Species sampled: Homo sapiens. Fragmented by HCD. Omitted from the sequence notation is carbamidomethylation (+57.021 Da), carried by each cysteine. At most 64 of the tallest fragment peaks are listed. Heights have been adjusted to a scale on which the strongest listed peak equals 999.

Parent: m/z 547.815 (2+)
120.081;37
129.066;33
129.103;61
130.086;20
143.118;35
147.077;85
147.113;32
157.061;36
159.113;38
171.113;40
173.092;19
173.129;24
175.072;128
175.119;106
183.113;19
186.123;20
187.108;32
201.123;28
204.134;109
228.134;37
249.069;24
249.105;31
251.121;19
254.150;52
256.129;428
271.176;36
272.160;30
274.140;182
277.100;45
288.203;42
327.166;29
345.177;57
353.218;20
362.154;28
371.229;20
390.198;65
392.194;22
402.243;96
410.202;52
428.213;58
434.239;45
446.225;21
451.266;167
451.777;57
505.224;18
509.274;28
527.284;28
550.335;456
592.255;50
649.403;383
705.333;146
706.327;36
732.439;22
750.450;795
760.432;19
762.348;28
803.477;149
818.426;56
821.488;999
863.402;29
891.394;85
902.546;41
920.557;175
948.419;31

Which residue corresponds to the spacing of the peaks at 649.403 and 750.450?
The peaks are 101.047 apart, matching threonine (T) with residue mass 101.048.

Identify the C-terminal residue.
Arginine, i.e. R.

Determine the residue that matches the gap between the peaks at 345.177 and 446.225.
That is a gap of 101.048, so it matches threonine (T) (residue mass 101.048).

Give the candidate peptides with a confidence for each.
1) SSVATVVYLR (0.99)

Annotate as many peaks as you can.
143.118 [int(VA-CO)] | 147.077 [a2] | 157.061 [b2-H2O] | 159.113 [int(SV-CO)] | 171.113 [int(VA)] | 173.092 [int(AT)] | 173.129 [int(TV-CO)] | 175.072 [b2] | 175.119 [y1] | 183.113 [int(TV-H2O)] | 187.108 [int(SV)] | 201.123 [int(TV)] | 254.150 [int(VAT-H2O)] | 256.129 [b3-H2O] | 271.176 [y2-NH3] | 272.160 [int(VAT)] | 274.140 [b3] | 288.203 [y2] | 327.166 [b4-H2O] | 345.177 [b4] | 371.229 [int(VATV)] | 402.243 [y7-H2O²⁺] | 428.213 [b5-H2O] | 434.239 [y3-NH3] | 446.225 [b5] | 451.266 [y3] | 451.777 [y8-H2O²⁺] | 527.284 [b6-H2O] | 550.335 [y4] | 649.403 [y5] | 732.439 [y6-H2O] | 750.450 [y6] | 803.477 [y7-H2O] | 821.488 [y7] | 902.546 [y8-H2O] | 920.557 [y8]